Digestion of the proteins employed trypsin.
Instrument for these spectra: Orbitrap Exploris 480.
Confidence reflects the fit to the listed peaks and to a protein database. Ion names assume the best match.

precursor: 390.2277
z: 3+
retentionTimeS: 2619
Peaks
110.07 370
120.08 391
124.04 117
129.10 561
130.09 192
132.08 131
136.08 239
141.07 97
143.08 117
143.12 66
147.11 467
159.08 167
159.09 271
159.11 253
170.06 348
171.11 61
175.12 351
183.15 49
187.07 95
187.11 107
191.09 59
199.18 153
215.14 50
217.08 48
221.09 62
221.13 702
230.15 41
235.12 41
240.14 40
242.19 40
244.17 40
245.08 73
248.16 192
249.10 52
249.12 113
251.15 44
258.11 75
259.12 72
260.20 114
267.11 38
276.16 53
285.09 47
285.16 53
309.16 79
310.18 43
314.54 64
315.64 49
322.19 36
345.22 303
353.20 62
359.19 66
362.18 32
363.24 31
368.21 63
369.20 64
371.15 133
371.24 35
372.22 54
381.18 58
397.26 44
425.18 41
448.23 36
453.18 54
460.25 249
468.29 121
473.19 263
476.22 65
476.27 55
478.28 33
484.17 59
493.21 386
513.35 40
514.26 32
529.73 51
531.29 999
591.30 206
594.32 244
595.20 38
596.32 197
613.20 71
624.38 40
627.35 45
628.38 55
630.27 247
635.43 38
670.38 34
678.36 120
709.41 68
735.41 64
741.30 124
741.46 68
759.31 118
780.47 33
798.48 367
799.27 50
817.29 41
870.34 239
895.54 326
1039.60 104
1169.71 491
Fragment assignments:
147.11: y1
260.20: y2
513.35: y4
628.38: y5
741.46: y6
798.48: y7
895.54: y8
187.11: b2
129.10: y1-18
130.09: y1-17
242.19: y2-18
780.47: y7-18
159.11: a2
Top candidate: VSSPGLDRPLK, 0.90
Mods: none; Molecular formula: C51H89N15O16; Theoretical neutral mass: 1167.6612 Da; Precursor error: +0.1 ppm; Matched intensity: 19%; Backbone bonds with an ion: 8 of 10; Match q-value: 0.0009; Neutral mass: 1167.661 Da; Specificity: one end was not made by the enzyme